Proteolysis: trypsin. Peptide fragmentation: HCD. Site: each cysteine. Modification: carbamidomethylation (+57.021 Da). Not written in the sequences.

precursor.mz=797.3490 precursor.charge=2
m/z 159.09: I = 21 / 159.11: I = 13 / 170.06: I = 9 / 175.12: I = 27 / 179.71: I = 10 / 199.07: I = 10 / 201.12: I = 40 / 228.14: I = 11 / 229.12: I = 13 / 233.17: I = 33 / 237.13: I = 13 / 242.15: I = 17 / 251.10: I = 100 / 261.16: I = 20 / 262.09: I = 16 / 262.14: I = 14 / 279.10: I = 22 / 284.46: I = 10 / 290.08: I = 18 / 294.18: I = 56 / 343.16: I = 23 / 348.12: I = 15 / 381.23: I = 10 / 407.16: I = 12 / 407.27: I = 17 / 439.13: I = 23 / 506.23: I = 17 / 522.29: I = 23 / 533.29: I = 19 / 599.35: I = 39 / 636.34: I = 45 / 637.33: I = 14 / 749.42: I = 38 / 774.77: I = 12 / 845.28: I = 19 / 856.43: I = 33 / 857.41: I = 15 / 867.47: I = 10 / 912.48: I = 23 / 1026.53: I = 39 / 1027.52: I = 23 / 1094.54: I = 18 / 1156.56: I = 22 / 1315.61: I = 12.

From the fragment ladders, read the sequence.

The precursor, m/z 797.3490 with charge state 2+, has neutral mass 1592.683 Da.

The y series goes from the C-terminus, and its starting value is water plus a proton (19.018):
y2 294.18: +275.16 = a gap (could be F + K, in either order)
y3 407.27: +113.09 = L/I
y4 522.29: +115.02 = D
y5 636.34: +114.05 = N
y6 749.42: +113.08 = L/I
y7 912.48: +163.06 = Y
y8 1026.53: +114.05 = N
y10 1315.61: +289.08 = a gap (could be C(+57.02) + E, in either order)
Gap from the last y ion to MH+: 278.08 = a gap (could be D + Y, or M + M(+15.99), in either order)

Stepping through the b ions from the N-terminus, beginning from a proton (1.007):
b2 279.10: +278.09 = a gap (could be D + Y, or F + M, or M + M(+15.99), in either order)
b3 439.13: +160.03 = C(+57.02)
b 845.28: +406.15 = unidentified residues

The complement of y 1026.53 lies 129.04 from b 439.13: E

These singly charged ions give only part of the sequence: {278.09}CENYLNDL{275.16}. Each L may be isoleucine.

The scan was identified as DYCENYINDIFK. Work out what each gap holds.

278.09 = DY (calculated 278.090)
275.16 = FK (calculated 275.163)
Calculated mass 1592.682 Da; observed 1592.683 Da.

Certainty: 99%
Identified fragments: a2 at 251.10, y2 at 294.18, y5 at 636.34, internal DI-CO at 201.12, y8 at 1026.53, y6 at 749.42, internal IF-CO at 233.17, internal IND at 343.16, y4 at 522.29, b3 at 439.13, y7 at 912.48, b2 at 279.10, internal IF at 261.16, b6 at 845.28, internal CE at 290.08, internal YIND at 506.23, y3 at 407.27, internal CE-CO at 262.09, internal DI at 229.12, y10 at 1315.61, internal IN at 228.14